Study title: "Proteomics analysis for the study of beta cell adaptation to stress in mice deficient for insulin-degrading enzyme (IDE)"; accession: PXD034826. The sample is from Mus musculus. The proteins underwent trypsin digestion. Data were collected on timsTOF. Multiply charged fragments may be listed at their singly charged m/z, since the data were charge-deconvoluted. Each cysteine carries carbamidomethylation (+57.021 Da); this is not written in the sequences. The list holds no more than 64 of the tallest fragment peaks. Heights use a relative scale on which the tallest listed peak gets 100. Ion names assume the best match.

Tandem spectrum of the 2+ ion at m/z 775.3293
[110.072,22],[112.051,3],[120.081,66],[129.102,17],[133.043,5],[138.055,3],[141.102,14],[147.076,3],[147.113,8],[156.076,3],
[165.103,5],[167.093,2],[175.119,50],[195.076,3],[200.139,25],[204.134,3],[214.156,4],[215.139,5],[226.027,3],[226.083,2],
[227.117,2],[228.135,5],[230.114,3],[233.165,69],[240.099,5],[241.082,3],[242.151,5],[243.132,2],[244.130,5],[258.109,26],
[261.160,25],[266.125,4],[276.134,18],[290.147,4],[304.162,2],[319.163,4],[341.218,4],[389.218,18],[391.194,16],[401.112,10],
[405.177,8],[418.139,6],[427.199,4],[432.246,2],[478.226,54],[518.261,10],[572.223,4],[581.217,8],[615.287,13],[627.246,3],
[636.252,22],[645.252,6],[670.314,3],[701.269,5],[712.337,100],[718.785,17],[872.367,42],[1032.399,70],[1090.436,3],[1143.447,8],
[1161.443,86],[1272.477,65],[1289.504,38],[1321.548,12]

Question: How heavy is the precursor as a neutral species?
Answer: 1548.644 Da, i.e. (m/z − 1.00728) × 2.

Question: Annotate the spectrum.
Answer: 175.119 y1, 290.147 y2, 391.194 y3, 478.226 y4, 615.287 y5, 712.337 y6, 872.367 y7, 1032.399 y8, 1161.443 y9, 1289.504 y10, 645.252 y10²⁺, 718.785 y11²⁺, 261.160 b2, 389.218 b3, 518.261 b4, 572.223 y9-H2O²⁺, 1272.477 y10-NH3, 636.252 y10-H2O²⁺, 233.165 a2, 230.114 int(QE-CO), 240.099 int(QE-H2O), 258.109 int(QE), 276.134 int(FQ), 405.177 int(FQE), 418.139 int(QEC), 110.072 immonium H, 120.081 immonium F, 133.043 immonium C(cam)

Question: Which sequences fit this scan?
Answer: LFQECCPHSTDR
Posterior probability: 0.99

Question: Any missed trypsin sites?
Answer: The peptide contains none.

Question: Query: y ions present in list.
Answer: y1, y2, y3, y4, y5, y6, y7, y8, y9, y10 and y11.

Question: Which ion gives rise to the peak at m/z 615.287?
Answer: That's y5 at m/z 615.287, in other words the last 5 residues (HSTDR), charge 1+.